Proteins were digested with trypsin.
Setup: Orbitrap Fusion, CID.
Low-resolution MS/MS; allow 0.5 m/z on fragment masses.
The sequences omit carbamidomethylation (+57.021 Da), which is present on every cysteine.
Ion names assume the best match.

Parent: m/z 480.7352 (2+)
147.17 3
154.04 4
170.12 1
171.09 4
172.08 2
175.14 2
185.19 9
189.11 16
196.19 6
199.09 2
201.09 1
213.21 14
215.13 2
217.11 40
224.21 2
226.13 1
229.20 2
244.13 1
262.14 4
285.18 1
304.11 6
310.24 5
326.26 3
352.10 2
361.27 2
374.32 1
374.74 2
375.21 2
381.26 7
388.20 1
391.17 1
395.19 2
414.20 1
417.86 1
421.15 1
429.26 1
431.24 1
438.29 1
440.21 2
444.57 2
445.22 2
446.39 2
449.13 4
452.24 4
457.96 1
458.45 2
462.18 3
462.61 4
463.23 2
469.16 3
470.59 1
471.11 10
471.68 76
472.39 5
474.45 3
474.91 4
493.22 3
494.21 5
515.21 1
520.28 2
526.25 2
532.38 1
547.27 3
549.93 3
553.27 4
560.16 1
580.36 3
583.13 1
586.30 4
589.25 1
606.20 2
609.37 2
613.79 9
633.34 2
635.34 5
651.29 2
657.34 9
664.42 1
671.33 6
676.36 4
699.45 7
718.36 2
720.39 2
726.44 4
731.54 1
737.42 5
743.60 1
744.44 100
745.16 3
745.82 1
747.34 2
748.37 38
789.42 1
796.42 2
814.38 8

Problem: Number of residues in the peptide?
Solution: It contains 8 residues.

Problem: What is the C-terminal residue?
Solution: Lysine [K].

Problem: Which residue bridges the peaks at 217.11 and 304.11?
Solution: The match is serine (S): gap 87.00, residue mass 87.03.

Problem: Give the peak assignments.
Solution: {"y1 +K": 147.17, "y2 +Y": 310.24, "y3 +A": 381.26, "y5 +YI": 657.34, "y6 +S": 744.44, "b2 +SE": 217.11, "b3 +S": 304.11, "b5 +YI": 580.36, "b6 +A": 651.29, "b7 +Y": 814.38, "y6-18": 726.44, "b2-18": 199.09, "b4-18": 449.13, "a2": 189.11, "p-18^2": 471.68}

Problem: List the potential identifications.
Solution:
#1 SESYIAYK (0.99)

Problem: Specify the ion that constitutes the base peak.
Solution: It is y6 at m/z 744.44: the last 6 residues (SYIAYK), charge 1+.

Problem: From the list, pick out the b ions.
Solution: b2, b3, b5, b6 and b7.